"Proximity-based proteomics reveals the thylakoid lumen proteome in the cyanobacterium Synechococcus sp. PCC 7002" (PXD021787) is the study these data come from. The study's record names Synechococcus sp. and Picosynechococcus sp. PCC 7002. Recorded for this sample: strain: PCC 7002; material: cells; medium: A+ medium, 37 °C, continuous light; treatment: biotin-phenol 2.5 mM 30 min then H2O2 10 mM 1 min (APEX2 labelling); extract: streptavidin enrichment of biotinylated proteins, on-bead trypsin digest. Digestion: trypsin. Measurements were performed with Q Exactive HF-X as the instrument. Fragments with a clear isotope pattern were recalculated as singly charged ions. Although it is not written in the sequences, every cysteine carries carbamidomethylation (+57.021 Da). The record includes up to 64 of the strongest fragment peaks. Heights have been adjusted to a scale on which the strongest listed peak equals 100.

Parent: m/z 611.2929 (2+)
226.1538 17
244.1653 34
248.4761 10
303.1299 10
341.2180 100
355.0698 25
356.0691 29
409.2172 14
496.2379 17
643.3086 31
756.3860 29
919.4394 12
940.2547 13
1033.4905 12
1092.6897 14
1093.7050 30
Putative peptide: TSNYIFSFDK 99%
Mods: none
Theoretical neutral mass: 1220.5714 Da
Error: -0.1 ppm
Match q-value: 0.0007
Precursor neutral mass: 1220.571 Da
Order not fixed by the main ion series: T1-S2, S7-K10
Fragment matches:
  496.24 y4
  643.31 y5
  756.39 y6
  919.44 y7
  1033.49 y8
  303.13 b3